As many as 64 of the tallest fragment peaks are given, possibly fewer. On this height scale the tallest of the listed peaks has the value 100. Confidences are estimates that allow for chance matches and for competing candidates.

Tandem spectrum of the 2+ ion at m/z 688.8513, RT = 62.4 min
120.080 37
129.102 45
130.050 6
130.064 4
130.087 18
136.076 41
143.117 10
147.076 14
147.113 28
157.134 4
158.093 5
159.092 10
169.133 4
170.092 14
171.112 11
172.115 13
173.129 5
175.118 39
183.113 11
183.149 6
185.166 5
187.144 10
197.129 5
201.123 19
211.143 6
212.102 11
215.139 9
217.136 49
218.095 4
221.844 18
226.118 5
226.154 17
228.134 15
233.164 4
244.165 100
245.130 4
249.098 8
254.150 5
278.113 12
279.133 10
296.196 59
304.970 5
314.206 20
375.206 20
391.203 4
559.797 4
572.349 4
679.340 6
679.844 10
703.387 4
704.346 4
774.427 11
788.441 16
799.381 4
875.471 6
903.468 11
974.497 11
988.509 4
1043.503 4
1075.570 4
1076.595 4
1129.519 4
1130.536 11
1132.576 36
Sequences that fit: {"MIGTAEAMNLGIR": "99%"}
Modifications: none; Elemental formula: C57H101N17O18S2; Calculated monoisotopic mass: 1375.6952 Da; Explained intensity: 20%; Bonds covered: 7 of 12; Taxon: Mus musculus; Cleavage: one end was not made by the enzyme
Labelled peaks:
175.118	y(1)+
572.349	y(5)+
703.387	y(6)+
774.427	y(7)+
903.468	y(8)+
974.497	y(9)+
1132.576	y(11)+
245.130	b(2)+
158.093	y(1)-NH3+
217.136	a(2)+
679.844	prec-H2O++

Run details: organism=Mus musculus. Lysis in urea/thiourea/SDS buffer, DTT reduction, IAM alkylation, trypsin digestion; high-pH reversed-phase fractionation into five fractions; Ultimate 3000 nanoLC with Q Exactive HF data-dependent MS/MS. Conditions of this sample: material: male germ cells; fraction: fraction 4. Protease used: trypsin. MS instrument: Q Exactive HF | fragmentation: HCD.